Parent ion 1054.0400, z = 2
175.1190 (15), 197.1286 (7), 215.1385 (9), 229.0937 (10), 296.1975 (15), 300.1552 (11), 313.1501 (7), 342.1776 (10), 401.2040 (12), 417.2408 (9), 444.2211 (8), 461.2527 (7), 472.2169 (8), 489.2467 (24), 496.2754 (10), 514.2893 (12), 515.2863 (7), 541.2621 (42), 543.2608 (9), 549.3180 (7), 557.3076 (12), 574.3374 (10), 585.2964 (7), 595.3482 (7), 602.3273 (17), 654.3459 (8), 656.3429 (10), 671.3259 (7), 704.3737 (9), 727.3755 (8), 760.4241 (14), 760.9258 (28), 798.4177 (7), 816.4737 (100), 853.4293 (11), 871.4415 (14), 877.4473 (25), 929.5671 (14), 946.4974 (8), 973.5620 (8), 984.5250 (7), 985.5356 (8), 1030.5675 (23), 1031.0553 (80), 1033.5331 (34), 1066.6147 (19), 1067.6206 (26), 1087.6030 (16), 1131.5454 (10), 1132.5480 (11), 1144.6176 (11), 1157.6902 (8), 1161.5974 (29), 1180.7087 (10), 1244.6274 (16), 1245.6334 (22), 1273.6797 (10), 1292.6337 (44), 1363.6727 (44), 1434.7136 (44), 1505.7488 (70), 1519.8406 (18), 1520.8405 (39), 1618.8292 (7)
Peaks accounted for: [(175.1190, "y1"), (342.1776, "internal NNI"), (417.2408, "y3"), (461.2527, "a4"), (472.2169, "b4-NH3"), (489.2467, "b4"), (574.3374, "a5"), (585.2964, "b5-NH3"), (602.3273, "b5"), (656.3429, "b6-NH3"), (727.3755, "b7-NH3"), (798.4177, "b8-NH3"), (877.4473, "y7"), (1033.5331, "y9"), (1161.5974, "y10"), (1292.6337, "y11"), (1363.6727, "y12"), (1434.7136, "y13"), (1505.7488, "y14"), (1618.8292, "y15")]
Proposed peptide: LFNNIAAAMQGVSMEIIER [99%]
PTMs: none
Theoretical neutral mass: 2106.0602 Da
Organism: Cellulophaga lytica
Precursor neutral mass: 2106.065 Da
Order not shown by the fragments: L1-N4, G11-V12, S13-I16, I17-E18
Probable second peptide in the scan: ITVAEVEELLPAGSLDPNEIHIPGIFVQR [z=3] - b2 215.1385, b5 514.2893, y4 549.3180, y7 816.4737, b8 871.4415, b9 984.5250, y9 1066.6147, y13 1519.8406

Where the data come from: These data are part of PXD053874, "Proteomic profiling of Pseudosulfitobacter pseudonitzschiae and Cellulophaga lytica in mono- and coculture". Organisms in this study: Cellulophaga lytica and Pseudosulfitobacter pseudonitzschiae. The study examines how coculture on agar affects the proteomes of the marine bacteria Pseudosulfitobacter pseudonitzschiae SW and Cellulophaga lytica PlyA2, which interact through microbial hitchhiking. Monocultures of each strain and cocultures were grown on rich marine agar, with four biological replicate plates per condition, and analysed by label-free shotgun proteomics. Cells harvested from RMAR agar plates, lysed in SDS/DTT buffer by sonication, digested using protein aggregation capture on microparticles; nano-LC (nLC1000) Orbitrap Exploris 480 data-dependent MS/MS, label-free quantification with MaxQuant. Experimental condition: material: cells from agar colonies; medium: RMAR agar (1.2% agar). Protein cleavage by trypsin. The spectra come from Orbitrap Exploris 480, and fragmentation was by HCD.